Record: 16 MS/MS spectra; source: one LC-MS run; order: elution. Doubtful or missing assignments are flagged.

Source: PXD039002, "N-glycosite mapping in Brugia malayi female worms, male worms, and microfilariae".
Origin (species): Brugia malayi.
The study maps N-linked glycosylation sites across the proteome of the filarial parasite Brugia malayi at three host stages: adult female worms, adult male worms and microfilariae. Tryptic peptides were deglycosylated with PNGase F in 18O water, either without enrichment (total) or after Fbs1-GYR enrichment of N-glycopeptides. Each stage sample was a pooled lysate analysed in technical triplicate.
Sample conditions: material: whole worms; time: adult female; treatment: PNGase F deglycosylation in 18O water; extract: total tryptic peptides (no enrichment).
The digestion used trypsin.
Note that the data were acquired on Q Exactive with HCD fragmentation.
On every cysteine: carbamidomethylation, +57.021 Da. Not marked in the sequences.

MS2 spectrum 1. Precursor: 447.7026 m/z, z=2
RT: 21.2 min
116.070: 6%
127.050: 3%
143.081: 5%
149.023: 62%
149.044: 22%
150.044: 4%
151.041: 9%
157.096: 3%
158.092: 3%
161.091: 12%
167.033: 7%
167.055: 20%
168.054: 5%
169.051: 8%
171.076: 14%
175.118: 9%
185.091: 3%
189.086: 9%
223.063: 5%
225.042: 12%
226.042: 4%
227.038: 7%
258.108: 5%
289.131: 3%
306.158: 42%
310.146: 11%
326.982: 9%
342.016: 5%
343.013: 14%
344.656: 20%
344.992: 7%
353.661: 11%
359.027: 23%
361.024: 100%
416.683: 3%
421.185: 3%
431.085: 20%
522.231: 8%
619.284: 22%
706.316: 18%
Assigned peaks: 175.118 = y1 +R | 306.158 = y2 +M | 421.185 = y3 +D | 522.231 = y4 +T | 619.284 = y5 +P | 310.146 = y5++ | 706.316 = y6 +S | 353.661 = y6++ | 189.086 = b2 +TS | 158.092 = y1-NH3 | 289.131 = y2-NH3 | 344.656 = y6-H2O++ | 171.076 = b2-H2O | 258.108 = b3-H2O | 161.091 = a2
First choice: TSSPTDMR - 0.99
Intensity explained: 34%
Protein match: T-complex protein 1 subunit beta (bma-cct-2, A0A0K0IYP3)
Location: 143-150
Order taken from the database: T1-S2

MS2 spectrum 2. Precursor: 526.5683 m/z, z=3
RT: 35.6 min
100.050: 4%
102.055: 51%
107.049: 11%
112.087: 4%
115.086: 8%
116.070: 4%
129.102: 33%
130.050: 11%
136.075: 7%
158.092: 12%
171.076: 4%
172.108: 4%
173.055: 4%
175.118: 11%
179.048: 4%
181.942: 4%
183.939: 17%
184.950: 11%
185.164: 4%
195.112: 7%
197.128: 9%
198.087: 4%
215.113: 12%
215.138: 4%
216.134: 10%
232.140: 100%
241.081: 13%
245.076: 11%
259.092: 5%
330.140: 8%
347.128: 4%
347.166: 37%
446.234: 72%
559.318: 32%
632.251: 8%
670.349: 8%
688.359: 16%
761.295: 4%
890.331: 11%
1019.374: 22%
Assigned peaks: 175.118 = y1 +R | 232.140 = y2 +G | 347.166 = y3 +D | 446.234 = y4 +V | 559.318 = y5 +I | 688.359 = y6 +E | 216.134 = b2 +SK | 632.251 = b6 | 761.295 = b7 +E | 890.331 = b8 +E | 1019.374 = b9 +E | 158.092 = y1-NH3 | 215.113 = y2-NH3 | 330.140 = y3-NH3 | 670.349 = y6-H2O | 173.055 = int GD | 241.081 = int EE-H2O | 245.076 = int DE | 259.092 = int EE | 102.055 = imm(E) | 112.087 = imm(R-NH3)
First choice: SKDEGDEEEIVDGR - 0.98
Intensity explained: 75%
Protein match: Bm8921 (Bm8921, A0A0J9XNK3)
Location: 19-32
Order taken from the database: S1-K2, D3-D6

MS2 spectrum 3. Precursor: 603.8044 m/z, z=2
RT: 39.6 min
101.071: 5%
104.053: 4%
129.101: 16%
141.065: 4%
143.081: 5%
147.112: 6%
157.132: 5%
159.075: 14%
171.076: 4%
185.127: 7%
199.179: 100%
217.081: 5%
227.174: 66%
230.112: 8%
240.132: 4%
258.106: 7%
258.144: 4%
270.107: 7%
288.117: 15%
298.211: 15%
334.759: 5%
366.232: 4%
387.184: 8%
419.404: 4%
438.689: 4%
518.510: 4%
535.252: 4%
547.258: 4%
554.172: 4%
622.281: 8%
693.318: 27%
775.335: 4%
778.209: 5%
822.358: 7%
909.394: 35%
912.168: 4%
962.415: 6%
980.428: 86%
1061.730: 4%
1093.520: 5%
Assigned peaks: 147.112 = y1 +K | 535.252 = y4 +MQE | 622.281 = y5 +S | 693.318 = y6 +A | 822.358 = y7 +E | 909.394 = y8 +S | 980.428 = y9 +A | 1093.520 = y10 +L | 547.258 = y10++ | 227.174 = b2 +IL | 298.211 = b3 +A | 129.101 = y1-H2O | 258.144 = y2-H2O | 387.184 = y3-NH3 | 962.415 = y9-H2O | 199.179 = a2 | 141.065 = int AS-H2O | 157.132 = int LA-CO | 159.075 = int AS | 185.127 = int LA | 217.081 = int SE | 230.112 = int QE-CO | 258.106 = int QE | 270.107 = int ASE-H2O | 288.117 = int ASE | 101.071 = imm(Q) | 104.053 = imm(M)
First choice: ILASEASMQEK - 0.99
Intensity explained: 89%
Protein match: BMA-STL-1 (bma-stl-1, A0A0J9Y712)
Location: 239-249
Order taken from the database: M8-E10

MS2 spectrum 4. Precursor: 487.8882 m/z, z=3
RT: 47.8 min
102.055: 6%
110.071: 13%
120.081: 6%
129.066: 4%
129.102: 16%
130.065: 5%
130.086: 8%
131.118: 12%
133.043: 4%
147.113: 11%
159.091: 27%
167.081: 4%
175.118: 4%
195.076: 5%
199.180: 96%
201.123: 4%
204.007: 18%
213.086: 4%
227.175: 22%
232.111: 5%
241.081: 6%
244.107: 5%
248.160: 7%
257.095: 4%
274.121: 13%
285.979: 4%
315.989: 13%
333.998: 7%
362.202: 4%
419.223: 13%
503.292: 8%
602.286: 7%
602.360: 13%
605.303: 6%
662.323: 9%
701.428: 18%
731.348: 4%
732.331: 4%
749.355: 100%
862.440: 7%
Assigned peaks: 147.113 = y1 +K | 602.286 = y10++ | 129.102 = y1-H2O | 130.086 = y1-NH3 | 241.081 = b2-H2O | 102.055 = a1 | 110.071 = imm(H) | 120.081 = imm(F)
First choice: EEDDEVHSINFK - 0.60; something unlisted - 0.40

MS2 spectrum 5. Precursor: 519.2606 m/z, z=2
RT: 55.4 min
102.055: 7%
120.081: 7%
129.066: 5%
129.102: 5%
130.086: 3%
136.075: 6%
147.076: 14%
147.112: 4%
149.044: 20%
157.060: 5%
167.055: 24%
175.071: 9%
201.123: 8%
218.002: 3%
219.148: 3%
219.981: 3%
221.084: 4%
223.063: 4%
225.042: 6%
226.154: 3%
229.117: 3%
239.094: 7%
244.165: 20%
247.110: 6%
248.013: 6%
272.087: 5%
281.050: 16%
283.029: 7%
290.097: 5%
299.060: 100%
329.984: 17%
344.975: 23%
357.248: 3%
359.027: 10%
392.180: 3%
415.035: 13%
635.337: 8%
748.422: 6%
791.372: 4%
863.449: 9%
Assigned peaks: 147.112 = y1 +K | 244.165 = y2 +P | 357.248 = y3 +L | 635.337 = y5 +YD | 748.422 = y6 +L | 863.449 = y7 +D | 175.071 = b2 +SS | 290.097 = b3 +D | 129.102 = y1-H2O | 130.086 = y1-NH3 | 226.154 = y2-H2O | 157.060 = b2-H2O | 272.087 = b3-H2O | 147.076 = a2 | 392.180 = int DLY | 136.075 = imm(Y)
First choice: SSDLYDLPK - 0.99
Intensity explained: 26%
Order taken from the database: Y5-D6

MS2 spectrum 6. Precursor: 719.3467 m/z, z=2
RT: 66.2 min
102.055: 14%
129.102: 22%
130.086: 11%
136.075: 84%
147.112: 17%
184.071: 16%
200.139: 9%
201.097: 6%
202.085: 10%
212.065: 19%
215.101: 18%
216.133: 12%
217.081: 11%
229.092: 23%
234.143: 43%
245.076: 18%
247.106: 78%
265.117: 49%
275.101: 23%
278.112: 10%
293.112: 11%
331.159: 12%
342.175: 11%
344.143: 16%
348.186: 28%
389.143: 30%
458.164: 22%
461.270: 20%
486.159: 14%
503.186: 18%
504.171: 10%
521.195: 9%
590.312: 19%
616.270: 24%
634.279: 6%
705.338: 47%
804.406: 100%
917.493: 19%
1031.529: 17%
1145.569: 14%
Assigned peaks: 147.112 = y1 +K | 234.143 = y2 +S | 348.186 = y3 +N | 461.270 = y4 +L | 590.312 = y5 +E | 705.338 = y6 +D | 804.406 = y7 +V | 917.493 = y8 +I | 1031.529 = y9 +N | 1145.569 = y10 +N | 293.112 = b2 +EY | 521.195 = b4 +NN | 634.279 = b5 +I | 129.102 = y1-H2O | 130.086 = y1-NH3 | 216.133 = y2-H2O | 331.159 = y3-NH3 | 275.101 = b2-H2O | 389.143 = b3-H2O | 503.186 = b4-H2O | 504.171 = b4-NH3 | 616.270 = b5-H2O | 102.055 = a1 | 265.117 = a2 | 201.097 = int NN-CO | 215.101 = int VD | 217.081 = int DE-CO | 229.092 = int NN | 245.076 = int DE | 278.112 = int YN | 342.175 = int NNI | 344.143 = int VDE | 136.075 = imm(Y)
First choice: EYNNIVDELNSK - 0.99
Intensity explained: 82%
Order taken from the database: E1-Y2

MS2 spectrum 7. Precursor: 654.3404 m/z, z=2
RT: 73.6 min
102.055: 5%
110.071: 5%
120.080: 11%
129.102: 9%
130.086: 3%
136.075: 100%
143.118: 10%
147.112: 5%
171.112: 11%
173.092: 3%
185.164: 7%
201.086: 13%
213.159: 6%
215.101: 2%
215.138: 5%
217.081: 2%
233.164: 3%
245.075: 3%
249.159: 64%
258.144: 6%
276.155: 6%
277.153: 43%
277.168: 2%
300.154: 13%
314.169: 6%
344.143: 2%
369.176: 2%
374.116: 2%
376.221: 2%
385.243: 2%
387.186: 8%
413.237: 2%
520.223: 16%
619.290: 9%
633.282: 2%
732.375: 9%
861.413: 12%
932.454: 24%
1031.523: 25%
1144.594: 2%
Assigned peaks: 147.112 = y1 +K | 276.155 = y2 +E | 520.223 = y4 +DE | 619.290 = y5 +V | 732.375 = y6 +I | 861.413 = y7 +E | 932.454 = y8 +A | 1031.523 = y9 +V | 1144.594 = y10 +L | 277.153 = b2 +YL | 376.221 = b3 +V | 129.102 = y1-H2O | 130.086 = y1-NH3 | 258.144 = y2-H2O | 387.186 = y3-H2O | 249.159 = a2 | 143.118 = int VA-CO | 171.112 = int VA | 173.092 = int AE-CO | 185.164 = int LV-CO | 201.086 = int AE | 213.159 = int LV | 215.101 = int VD | 217.081 = int DE-CO | 245.075 = int DE | 300.154 = int VAE | 314.169 = int AEI | 344.143 = int VDE | 374.116 = int DEE | 413.237 = int LVAE | 102.055 = imm(E) | 136.075 = imm(Y)
First choice: YLVAEIVDEEK - 0.99
Intensity explained: 93%
Order taken from the database: D8-E9

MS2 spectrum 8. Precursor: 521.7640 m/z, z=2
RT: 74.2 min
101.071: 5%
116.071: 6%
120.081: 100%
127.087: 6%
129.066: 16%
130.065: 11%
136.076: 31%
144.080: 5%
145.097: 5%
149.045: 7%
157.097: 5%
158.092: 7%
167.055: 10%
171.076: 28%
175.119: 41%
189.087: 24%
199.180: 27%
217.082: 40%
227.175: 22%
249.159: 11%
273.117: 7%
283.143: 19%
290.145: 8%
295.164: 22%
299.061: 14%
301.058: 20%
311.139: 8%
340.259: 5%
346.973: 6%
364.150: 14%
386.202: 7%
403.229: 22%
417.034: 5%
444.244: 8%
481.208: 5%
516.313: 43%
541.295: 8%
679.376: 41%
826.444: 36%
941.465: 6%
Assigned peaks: 175.119 = y1 +R | 290.145 = y2 +D | 403.229 = y3 +L | 516.313 = y4 +I | 679.376 = y5 +Y | 826.444 = y6 +F | 941.465 = y7 +D | 217.082 = b2 +TD | 364.150 = b3 +F | 158.092 = y1-NH3 | 273.117 = y2-NH3 | 386.202 = y3-NH3 | 189.087 = a2 | 199.180 = int IL-CO | 227.175 = int IL | 283.143 = int FY-CO | 311.139 = int FY | 120.081 = imm(F) | 136.076 = imm(Y)
First choice: TDFYILDR - 0.99
Intensity explained: 71%
Protein match: Aspartate--tRNA ligase, cytoplasmic (bma-dars-1, A0A0H5SBN9)
Location: 420-427
Order taken from the database: none

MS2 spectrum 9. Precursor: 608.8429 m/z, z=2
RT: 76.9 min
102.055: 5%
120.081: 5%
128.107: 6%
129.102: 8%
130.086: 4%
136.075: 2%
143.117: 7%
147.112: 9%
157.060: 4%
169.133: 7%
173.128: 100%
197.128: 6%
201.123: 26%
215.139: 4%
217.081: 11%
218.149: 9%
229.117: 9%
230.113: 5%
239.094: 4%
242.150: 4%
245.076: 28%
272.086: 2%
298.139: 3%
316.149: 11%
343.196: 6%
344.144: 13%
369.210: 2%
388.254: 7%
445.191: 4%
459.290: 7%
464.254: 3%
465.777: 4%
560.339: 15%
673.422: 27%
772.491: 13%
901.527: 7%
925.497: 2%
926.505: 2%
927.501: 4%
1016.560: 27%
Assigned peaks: 147.112 = y1 +K | 218.149 = y2 +A | 388.254 = y4 +GL | 459.290 = y5 +A | 560.339 = y6 +T | 673.422 = y7 +I | 772.491 = y8 +V | 901.527 = y9 +E | 1016.560 = y10 +D | 201.123 = b2 +SI | 316.149 = b3 +D | 445.191 = b4 +E | 129.102 = y1-H2O | 130.086 = y1-NH3 | 298.139 = b3-H2O | 173.128 = a2 | 197.128 = int IT-H2O | 215.139 = int IT | 217.081 = int DE-CO | 229.117 = int ID | 230.113 = int TAG | 242.150 = int AGL | 245.076 = int DE | 343.196 = int ITAG | 344.144 = int DEV | 102.055 = imm(E)
First choice: SIDEVITAGLAK - 0.99
Intensity explained: 87%
Order taken from the database: S1-I2, G9-L10

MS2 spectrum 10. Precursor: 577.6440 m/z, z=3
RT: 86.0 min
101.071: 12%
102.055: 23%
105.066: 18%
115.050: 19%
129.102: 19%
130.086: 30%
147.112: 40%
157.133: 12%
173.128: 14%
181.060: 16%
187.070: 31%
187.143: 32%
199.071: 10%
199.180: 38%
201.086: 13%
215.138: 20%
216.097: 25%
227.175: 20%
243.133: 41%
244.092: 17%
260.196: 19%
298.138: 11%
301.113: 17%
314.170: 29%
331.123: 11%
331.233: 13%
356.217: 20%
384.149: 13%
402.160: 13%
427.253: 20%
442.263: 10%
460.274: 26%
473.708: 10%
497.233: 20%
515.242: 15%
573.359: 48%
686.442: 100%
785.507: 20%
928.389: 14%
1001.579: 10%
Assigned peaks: 147.112 = y1 +K | 260.196 = y2 +I | 331.233 = y3 +A | 460.274 = y4 +E | 573.359 = y5 +I | 686.442 = y6 +L | 785.507 = y7 +V | 1001.579 = y9 +DT | 115.050 = b2 +GG | 301.113 = b4 +GE | 402.160 = b5 +T | 515.242 = b6 +I | 129.102 = y1-H2O | 130.086 = y1-NH3 | 442.263 = y4-H2O | 384.149 = b5-H2O | 497.233 = b6-H2O | 928.389 = b10-H2O | 187.070 = int GE | 187.143 = int TI-CO | 199.180 = int LI-CO | 201.086 = int EA | 215.138 = int TI | 216.097 = int SQ | 227.175 = int LI | 243.133 = int IE | 244.092 = int QD | 314.170 = int IEA | 331.123 = int SQD | 356.217 = int LIE | 427.253 = int LIEA | 101.071 = imm(Q) | 102.055 = imm(E)
First choice: GGGETISQDTVLIEAIK - 0.99
Intensity explained: 90%
Protein match: Major antigen (Bma-lfi-1.2, A0A4E9EQ38)
Location: 425-441
Order taken from the database: G3-E4, S7-Q8, D9-T10

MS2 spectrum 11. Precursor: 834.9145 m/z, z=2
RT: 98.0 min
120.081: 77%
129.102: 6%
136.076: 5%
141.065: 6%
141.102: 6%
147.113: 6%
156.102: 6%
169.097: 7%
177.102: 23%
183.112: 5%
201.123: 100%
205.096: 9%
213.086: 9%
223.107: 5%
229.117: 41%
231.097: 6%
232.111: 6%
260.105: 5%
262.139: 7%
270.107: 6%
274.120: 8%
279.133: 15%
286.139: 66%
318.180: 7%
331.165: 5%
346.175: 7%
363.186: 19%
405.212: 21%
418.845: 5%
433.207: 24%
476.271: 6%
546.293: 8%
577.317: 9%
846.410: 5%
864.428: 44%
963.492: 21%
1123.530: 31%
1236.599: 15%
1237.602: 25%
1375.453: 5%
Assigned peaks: 147.113 = y1 +K | 262.139 = y2 +D | 363.186 = y3 +T | 476.271 = y4 +L | 577.317 = y5 +T | 864.428 = y8 +GTE | 963.492 = y9 +V | 1123.530 = y10 +C | 1236.599 = y11 +L | 229.117 = b2 +DI | 286.139 = b3 +G | 433.207 = b4 +F | 546.293 = b5 +L | 129.102 = y1-H2O | 846.410 = y8-H2O | 201.123 = a2 | 405.212 = a4 | 177.102 = int GF-CO | 205.096 = int GF | 213.086 = int TE-H2O | 231.097 = int TE | 232.111 = int CV-CO | 260.105 = int CV | 274.120 = int LC | 318.180 = int IGF | 120.081 = imm(F)
First choice: DIGFLCVGTETLTDK - 0.99
Intensity explained: 84%
Protein match: Hydroxymethylglutaryl-CoA synthase (bma-hmgs-1, A0A0H5S0Z6)
Location: 82-96
Order taken from the database: D1-I2, G8-E10

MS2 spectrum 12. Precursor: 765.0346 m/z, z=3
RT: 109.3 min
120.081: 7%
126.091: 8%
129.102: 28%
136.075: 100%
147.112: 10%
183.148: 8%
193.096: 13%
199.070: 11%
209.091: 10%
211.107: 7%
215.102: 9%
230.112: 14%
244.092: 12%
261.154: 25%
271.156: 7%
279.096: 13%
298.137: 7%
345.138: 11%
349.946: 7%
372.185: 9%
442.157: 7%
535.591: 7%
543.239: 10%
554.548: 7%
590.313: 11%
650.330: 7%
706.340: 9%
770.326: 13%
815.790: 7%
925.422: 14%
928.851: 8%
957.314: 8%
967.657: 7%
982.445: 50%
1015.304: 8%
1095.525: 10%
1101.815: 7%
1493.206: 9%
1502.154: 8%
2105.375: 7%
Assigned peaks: 147.112 = y1 +K | 261.154 = y2 +N | 590.313 = y5 +SIE | 925.422 = y8 +GYD | 982.445 = y9 +G | 1095.525 = y10 +I | 230.112 = b2 +TQ | 345.138 = b3 +D | 770.326 = b6 +YYV | 129.102 = y1-H2O | 372.185 = y3-H2O | 215.102 = int VD | 244.092 = int QD | 279.096 = int DY | 442.157 = int DYY | 136.075 = imm(Y)
First choice: TQDYYVVDTLIGGYDSIENK - 0.90
Intensity explained: 63%
Protein match: Proteasome subunit beta (Bma-pbs-4, A0A1P6BL35)
Location: 98-117
Order taken from the database: T1-Q2, Y4-V6, V7-L10, G13-D15, S16-E18

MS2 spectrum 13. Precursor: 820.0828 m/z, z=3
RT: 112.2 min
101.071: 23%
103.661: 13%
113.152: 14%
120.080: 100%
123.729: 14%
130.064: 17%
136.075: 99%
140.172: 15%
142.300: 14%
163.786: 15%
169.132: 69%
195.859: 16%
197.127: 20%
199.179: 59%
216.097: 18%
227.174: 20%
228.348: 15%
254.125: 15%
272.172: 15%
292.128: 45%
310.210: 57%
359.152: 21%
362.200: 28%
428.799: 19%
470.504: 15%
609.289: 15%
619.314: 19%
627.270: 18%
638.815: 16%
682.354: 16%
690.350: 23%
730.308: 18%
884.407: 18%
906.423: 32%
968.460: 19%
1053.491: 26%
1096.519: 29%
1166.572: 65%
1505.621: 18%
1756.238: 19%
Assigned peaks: 362.200 = y3 +NTK | 619.314 = y5 +AW | 690.350 = y6 +A | 906.423 = y8 +SE | 1053.491 = y9 +F | 1166.572 = y10 +L | 227.174 = b2 +IL | 968.460 = b8 | 1096.519 = b9 +Q | 199.179 = a2 | 169.132 = int PV-CO | 197.127 = int PV | 216.097 = int SQ | 292.128 = int QY | 310.210 = int PVL | 359.152 = int SEAA | 101.071 = imm(Q) | 120.080 = imm(F) | 136.075 = imm(Y)
First choice: ILFSESQYQPVLFSEAAWNTK - 0.90
Intensity explained: 70%
Protein match: Actin-like protein 6B, putative (bma-swsn-6, A0A0H5S0H8)
Location: 108-128
Order taken from the database: F3-Y8, P10-V11, S14-E15, A17-W18, N19-K21

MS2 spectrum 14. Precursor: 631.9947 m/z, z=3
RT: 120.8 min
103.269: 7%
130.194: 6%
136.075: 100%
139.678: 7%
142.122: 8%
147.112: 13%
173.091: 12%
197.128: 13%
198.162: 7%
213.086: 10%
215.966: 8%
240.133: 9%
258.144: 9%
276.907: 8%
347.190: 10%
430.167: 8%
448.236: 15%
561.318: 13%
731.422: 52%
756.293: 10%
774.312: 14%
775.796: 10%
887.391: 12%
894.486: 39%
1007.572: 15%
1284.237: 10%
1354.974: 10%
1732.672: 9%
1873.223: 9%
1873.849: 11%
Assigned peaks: 147.112 = y1 +K | 347.190 = y3 +AE | 448.236 = y4 +T | 561.318 = y5 +L | 731.422 = y7 +GL | 894.486 = y8 +Y | 1007.572 = y9 +I | 774.312 = b7 | 887.391 = b8 +I | 258.144 = y2-H2O | 197.128 = b2-H2O | 756.293 = b7-H2O | 173.091 = int TA | 136.075 = imm(Y)
First choice: LTEEADDIIYGLLTAEK - 0.99
Intensity explained: 70%
Protein match: Serine/threonine-protein phosphatase 2A activator (Bm7078, A0A0J9Y184)
Location: 103-119
Order taken from the database: L1-D7, G11-L12, A15-E16

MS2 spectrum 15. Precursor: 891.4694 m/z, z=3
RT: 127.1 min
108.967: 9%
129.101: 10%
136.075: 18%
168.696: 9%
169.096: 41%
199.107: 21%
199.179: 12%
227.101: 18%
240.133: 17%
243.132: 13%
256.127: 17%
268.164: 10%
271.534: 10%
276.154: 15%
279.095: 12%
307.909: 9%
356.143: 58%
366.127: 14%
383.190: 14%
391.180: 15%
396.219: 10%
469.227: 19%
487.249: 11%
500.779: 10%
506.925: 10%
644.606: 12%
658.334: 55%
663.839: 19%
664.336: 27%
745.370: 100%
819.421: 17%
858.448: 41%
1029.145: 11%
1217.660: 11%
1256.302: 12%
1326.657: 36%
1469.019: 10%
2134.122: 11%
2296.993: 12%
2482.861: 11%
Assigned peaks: 276.154 = y2 +EK | 391.180 = y3 +D | 658.334 = y6 +PAV | 745.370 = y7 +S | 858.448 = y8 +I | 1326.657 = y12 | 663.839 = y12++ | 819.421 = b8 | 1217.660 = b12 | 129.101 = y1-H2O | 169.096 = int PA | 199.107 = int EP-CO | 227.101 = int EP | 243.132 = int IE | 256.127 = int SPA | 268.164 = int PAV | 279.095 = int DY | 356.143 = int EPE | 366.127 = int SDY | 383.190 = int PAVD | 469.227 = int IEPE | 136.075 = imm(Y) | 664.336 = y12++ iso1
First choice: LASDYLGVTALIEPEELISPAVDEK - 0.90
Intensity explained: 76%
Order taken from the database: L1-V8, T9-I12, P14-L17, P20-V22, E24-K25

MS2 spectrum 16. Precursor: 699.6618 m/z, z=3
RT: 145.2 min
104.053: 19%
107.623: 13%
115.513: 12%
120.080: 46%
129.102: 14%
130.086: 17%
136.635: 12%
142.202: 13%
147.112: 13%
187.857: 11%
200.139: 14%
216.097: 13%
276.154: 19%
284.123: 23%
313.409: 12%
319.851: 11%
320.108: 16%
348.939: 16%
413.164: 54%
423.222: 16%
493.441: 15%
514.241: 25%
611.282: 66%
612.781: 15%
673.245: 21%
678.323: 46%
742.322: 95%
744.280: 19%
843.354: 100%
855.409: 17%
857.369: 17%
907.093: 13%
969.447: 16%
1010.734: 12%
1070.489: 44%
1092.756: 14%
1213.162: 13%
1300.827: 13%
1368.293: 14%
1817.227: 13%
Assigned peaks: 147.112 = y1 +K | 276.154 = y2 +E | 423.222 = y3 +F | 611.282 = y5 +GM | 742.322 = y6 +M | 855.409 = y7 +L | 969.447 = y8 +N | 1070.489 = y9 +T | 843.354 = b8 | 129.102 = y1-H2O | 130.086 = y1-NH3 | 216.097 = int TN | 284.123 = int PAD | 320.108 = int MGM | 413.164 = int PADE | 673.245 = int PADEME | 104.053 = imm(M) | 120.080 = imm(F)
First choice: VPADEMEALATNLMGMFEK - 0.99
Intensity explained: 64%
Protein match: Rab GDP dissociation inhibitor (bma-gdi-1, A0A0H5S9N2)
Location: 120-138
Order taken from the database: V1-A8, L9-A10, G15-M16